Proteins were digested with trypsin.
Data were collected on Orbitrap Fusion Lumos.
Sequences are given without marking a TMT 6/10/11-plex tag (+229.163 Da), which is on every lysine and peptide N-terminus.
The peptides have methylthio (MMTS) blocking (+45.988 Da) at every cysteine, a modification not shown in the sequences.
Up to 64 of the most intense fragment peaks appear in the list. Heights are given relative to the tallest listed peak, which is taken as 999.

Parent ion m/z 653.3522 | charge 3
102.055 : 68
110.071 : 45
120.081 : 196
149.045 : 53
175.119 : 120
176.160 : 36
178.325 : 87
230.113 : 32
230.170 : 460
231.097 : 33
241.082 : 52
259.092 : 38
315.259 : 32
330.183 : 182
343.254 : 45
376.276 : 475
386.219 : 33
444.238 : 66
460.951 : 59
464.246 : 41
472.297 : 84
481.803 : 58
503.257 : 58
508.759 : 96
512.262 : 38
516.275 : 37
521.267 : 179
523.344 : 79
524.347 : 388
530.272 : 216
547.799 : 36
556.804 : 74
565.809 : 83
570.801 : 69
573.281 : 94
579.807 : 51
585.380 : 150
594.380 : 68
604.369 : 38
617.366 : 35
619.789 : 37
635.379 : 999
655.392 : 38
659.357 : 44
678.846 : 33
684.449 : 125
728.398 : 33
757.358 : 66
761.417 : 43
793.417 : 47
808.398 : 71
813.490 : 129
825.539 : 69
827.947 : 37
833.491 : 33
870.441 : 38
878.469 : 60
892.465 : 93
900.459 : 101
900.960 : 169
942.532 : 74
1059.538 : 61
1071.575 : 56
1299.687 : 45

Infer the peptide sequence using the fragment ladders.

Taking the precursor at m/z 653.3522 with its charge of 3+, we get a neutral mass of 1957.035 Da.

y ladder from the C-terminus, baseline water + proton = 19.018:
y1 175.119: +156.101 = R
y 503.257: +328.138 = a gap that this step does not resolve
y 659.357: +156.100 = R
MH+ - last y ion: 1298.69 = a gap that this step does not resolve

From the N-terminus, the b series, with one proton (1.007) as its origin:
b1 343.254: +342.247 = L/I with the terminal +229.16
b2 472.297: +129.043 = a mass that would fit E
b3 585.380: +113.083 = L/I
b4 684.449: +99.069 = V
b5 813.490: +129.041 = E
b6 942.532: +129.042 = E
b7 1071.575: +129.043 = E
b9 1299.687: +228.112 = a gap that fits D + L/I, or E + V, or M + P (order open)

That gives L[129.043 Da]LVEEE[228.112 Da]R[328.138 Da]R; these steps do not settle the rest. Leu and Ile weigh the same, so both are written L.

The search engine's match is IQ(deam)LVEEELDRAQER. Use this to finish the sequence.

129.043 = Q(deam) (calculated 129.043)
228.112 = LD (calculated 228.111)
328.138 = AQE (calculated 328.138)
The whole peptide comes to 1957.032 Da, against 1957.035 measured.

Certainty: 0.99
Marked peaks:
230.170 → whole tag
330.183 → y5++
585.380 → b3+
813.490 → b5+
684.449 → b4+
175.119 → y1+
508.759 → y8++
573.281 → y9++
892.465 → b13++
472.297 → b2+
942.532 → b6+
808.398 → y13++
102.055 → imm. E
757.358 → y6-NH3+
444.238 → y7++
503.257 → y4+
1071.575 → b7+
1299.687 → b9+
343.254 → b1+
659.357 → y5+
870.441 → y7-NH3+
827.947 → b12++
728.398 → b10++
315.259 → a1+